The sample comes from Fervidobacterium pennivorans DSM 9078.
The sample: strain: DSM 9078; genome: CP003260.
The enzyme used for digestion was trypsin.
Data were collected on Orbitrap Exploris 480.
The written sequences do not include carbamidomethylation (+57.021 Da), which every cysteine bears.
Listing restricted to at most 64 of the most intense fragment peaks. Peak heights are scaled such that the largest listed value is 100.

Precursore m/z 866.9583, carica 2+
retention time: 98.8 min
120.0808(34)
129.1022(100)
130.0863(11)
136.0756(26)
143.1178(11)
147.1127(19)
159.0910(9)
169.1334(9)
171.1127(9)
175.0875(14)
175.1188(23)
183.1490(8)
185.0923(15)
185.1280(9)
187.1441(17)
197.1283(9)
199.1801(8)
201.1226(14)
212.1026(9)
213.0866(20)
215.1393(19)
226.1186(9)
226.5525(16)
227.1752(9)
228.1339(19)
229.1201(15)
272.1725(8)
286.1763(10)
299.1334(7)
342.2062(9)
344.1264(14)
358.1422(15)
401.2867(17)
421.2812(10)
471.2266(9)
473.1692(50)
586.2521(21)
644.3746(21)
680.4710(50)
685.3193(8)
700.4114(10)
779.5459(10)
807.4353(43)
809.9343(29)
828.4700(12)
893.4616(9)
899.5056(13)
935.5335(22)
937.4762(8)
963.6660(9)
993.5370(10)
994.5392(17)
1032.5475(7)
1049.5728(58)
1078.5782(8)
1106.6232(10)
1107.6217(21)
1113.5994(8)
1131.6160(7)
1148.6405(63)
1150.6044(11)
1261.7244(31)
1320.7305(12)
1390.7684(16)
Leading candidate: GGIIDEAALYEALVNGK, probability 90%
Calculated monoisotopic mass: 1731.9043 Da | Bonds covered: 5 of 16 | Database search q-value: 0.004 | From protein: Phosphoglycerate dehydrogenase-like oxidoreductase (Ferpe_0341, H9UAD9) | Protein's organism: Fervidobacterium pennivorans
What each peak is:
- y1-H2O, 129.10
- y1-NH3, 130.09
- immonium Y, 136.08
- y1, 147.11
- b3, 228.13
- y15++, 809.93
- y8, 893.46
- y11-NH3, 1131.62
- y11, 1148.64